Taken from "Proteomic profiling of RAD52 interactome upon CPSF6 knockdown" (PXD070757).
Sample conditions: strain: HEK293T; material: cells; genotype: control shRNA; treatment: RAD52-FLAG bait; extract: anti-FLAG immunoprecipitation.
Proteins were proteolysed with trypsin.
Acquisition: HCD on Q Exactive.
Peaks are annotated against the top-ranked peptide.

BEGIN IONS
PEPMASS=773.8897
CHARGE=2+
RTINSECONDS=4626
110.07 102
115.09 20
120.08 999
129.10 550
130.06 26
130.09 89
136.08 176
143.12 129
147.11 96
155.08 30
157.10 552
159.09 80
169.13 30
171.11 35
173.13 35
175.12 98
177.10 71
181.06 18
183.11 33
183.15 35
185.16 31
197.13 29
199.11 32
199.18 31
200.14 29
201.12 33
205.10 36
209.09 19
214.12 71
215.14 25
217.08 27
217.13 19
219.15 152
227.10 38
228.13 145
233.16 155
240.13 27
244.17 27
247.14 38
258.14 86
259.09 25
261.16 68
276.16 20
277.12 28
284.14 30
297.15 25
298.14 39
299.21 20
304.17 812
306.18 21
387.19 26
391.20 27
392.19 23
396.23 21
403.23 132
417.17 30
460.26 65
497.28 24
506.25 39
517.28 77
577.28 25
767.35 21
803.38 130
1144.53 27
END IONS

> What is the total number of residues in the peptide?
14 residues in total.

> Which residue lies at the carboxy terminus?
Residue: lysine (K).

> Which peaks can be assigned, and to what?
120.08 imm. F, 304.17 b2, 157.10 b1, 129.10 a1, 219.15 int FV-CO, 228.13 int LN, 403.23 b3, 803.38 y7, 143.12 int GL-CO, 147.11 y1, 130.09 y1-NH3, 258.14 y2-H2O, 517.28 b5, 214.12 int VGG, 460.26 b4, 506.25 y4, 298.14 int PEA, 227.10 int PE, 247.14 int FV, 171.11 int GL, 199.11 int PE-CO, 200.14 int LN-CO, 1144.53 y11, 387.19 y3-H2O, 259.09 int EE, 577.28 y5, 276.16 y2, 209.09 int PE-H2O

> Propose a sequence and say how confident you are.
[Carbamyl]-IFVGGLNPEATEEK
Conf.: 90%
Competing matches: -

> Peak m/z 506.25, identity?
That peak, m/z 506.25, is y4: the last 4 residues (TEEK), charge 1+.

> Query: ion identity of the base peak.
Peak at m/z 120.08, assigned imm. F: the immonium ion of phenylalanine.

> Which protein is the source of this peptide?
Isoform 2 of Heterogeneous nuclear ribonucleoprotein A/B (HNRNPAB, Q99729-2), residues 156 to 169 (not unique: other genes encoding it, 1).